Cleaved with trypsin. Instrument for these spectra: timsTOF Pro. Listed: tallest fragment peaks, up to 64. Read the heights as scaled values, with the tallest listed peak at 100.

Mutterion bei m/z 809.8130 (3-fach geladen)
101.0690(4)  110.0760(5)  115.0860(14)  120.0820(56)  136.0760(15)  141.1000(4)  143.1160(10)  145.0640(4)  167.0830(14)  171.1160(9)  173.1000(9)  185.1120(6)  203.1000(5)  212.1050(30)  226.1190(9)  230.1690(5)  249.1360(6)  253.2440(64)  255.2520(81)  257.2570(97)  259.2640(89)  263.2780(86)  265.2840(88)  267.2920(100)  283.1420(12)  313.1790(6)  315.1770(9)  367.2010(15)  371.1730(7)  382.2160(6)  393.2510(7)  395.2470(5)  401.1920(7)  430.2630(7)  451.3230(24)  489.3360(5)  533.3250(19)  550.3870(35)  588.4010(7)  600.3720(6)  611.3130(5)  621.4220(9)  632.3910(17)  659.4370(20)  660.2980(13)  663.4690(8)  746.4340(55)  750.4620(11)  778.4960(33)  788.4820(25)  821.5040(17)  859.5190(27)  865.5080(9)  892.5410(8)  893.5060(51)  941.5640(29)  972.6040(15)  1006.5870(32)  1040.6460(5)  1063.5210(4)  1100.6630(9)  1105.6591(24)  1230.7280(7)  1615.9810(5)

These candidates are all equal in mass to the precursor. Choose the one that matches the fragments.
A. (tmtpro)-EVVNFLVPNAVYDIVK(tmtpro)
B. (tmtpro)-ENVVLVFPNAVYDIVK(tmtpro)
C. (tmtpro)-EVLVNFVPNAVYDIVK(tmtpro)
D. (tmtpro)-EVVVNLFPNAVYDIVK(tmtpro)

A, which is (tmtpro)-EVVNFLVPNAVYDIVK(tmtpro). Matched b and y ions stand at 12 for A, 9 for B, 10 for C and 9 for D.

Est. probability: 0.99
Matched peaks: 451.3230 -> y1, 550.3870 -> y2, 663.4690 -> y3, 778.4960 -> y4, 941.5640 -> y5, 1040.6460 -> y6, 533.3250 -> b2, 632.3910 -> b3, 746.4340 -> b4, 893.5060 -> b5, 1006.5870 -> b6, 1105.6591 -> b7, 865.5080 -> a5, 283.1420 -> internal-PNA, 660.2980 -> internal-PNAVYD, 120.0820 -> Imm-F, 136.0760 -> Imm-Y